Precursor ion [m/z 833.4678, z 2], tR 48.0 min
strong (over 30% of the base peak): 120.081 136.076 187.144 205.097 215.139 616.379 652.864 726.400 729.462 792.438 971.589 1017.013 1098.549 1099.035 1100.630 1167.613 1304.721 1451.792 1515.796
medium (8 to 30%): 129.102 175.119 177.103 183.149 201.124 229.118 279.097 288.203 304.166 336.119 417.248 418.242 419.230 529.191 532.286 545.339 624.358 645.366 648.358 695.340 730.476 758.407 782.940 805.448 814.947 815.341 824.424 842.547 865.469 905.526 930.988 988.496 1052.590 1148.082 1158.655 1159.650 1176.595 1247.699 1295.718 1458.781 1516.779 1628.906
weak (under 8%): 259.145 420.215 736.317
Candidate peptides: {"TLFGFEEILAKELR": 0.99}
Modifications: none; Share of listed intensity explained: 49%; Species: Cellulophaga lytica; Order not shown by the fragments: none
Fragment matches: imm(F) at 120.081, y12 2+ at 726.400, y11 at 1304.721, a2 at 187.144, y9 at 1100.630, b2 at 215.139, internal-FG at 205.097, y6 at 729.462, y12 at 1451.792, y8 at 971.589, y5 at 616.379, y11 2+ at 652.864, y7 at 842.547, y10 at 1247.699, y2 at 288.203, y1 at 175.119, y10 2+ at 624.358, internal-FG-CO at 177.103, y3 at 417.248, y4 at 545.339, y13 2+ at 782.940, b4 at 419.230, b6 at 695.340

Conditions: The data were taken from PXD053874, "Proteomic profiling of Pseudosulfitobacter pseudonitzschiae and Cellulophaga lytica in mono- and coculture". The study covers Cellulophaga lytica and Pseudosulfitobacter pseudonitzschiae. Sample conditions: material: cells from agar colonies; medium: RMAR agar (1.2% agar). The enzyme used for digestion was trypsin. The spectra come from Orbitrap Exploris 480, and fragmentation was by HCD.